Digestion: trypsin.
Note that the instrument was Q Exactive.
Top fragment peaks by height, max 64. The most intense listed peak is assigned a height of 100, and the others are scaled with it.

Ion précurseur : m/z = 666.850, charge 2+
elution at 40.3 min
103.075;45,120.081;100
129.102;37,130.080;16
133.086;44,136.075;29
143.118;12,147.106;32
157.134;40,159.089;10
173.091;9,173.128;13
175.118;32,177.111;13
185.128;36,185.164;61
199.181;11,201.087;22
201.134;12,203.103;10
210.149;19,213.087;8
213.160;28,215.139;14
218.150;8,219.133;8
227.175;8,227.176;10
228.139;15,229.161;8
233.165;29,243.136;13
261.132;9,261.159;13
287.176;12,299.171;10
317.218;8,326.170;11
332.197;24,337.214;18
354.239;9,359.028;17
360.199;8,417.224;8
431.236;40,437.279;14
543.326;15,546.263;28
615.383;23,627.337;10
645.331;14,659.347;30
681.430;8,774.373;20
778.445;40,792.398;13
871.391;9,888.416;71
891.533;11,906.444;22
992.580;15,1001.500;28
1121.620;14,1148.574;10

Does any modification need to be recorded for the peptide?
No, nothing to report.

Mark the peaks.
* 175.118 = y1
* 417.224 = y3
* 546.263 = y4
* 645.331 = y5
* 792.398 = y6
* 906.444 = y7
* 201.087 = b2
* 173.091 = a2
* 120.081 = imm(F)

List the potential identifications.
- AELLNFVENQR	0.99
Probably mixed in: VLETLYGLQVAK (2+), giving b2 213.160, y2 218.150, y3 317.218, y6 615.383, y7 778.445, y8 891.533, y9 992.580, y10 1121.620